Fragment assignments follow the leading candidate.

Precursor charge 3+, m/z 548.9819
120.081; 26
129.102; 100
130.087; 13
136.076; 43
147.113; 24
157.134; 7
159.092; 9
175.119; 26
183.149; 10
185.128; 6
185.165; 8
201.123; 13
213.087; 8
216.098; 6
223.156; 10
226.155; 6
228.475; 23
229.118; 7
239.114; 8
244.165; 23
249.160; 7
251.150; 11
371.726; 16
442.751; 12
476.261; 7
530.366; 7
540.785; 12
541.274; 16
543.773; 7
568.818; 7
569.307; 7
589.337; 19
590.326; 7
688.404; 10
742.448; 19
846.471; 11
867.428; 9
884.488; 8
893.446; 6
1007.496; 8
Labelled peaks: y1 +K (147.11); y5 (530.37); y7 +PD (742.45); y7²⁺ (371.73); b5 (589.34); b6 +V (688.40); y1-H2O (129.10); y1-NH3 (130.09); imm(F) (120.08)
Putative peptide: KALEFVTNPDIAAKK (good, 90%)
PTMs: none
Theoretical neutral mass: 1643.9247 Da
Precursor mass error: -0.5 ppm
Matched intensity: 40%
Cleavages seen: 5 of 14
Observed mass: 1643.924 Da

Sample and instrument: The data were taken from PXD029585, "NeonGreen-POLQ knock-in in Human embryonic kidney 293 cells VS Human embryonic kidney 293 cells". In terms of species, the sample is from Homo sapiens. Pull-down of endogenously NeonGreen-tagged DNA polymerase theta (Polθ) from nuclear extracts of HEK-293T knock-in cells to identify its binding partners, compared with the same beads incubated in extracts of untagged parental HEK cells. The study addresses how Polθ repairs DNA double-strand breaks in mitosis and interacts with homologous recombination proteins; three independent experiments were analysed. Protease used: trypsin. Instrument and fragmentation method: Orbitrap Exploris 480, HCD.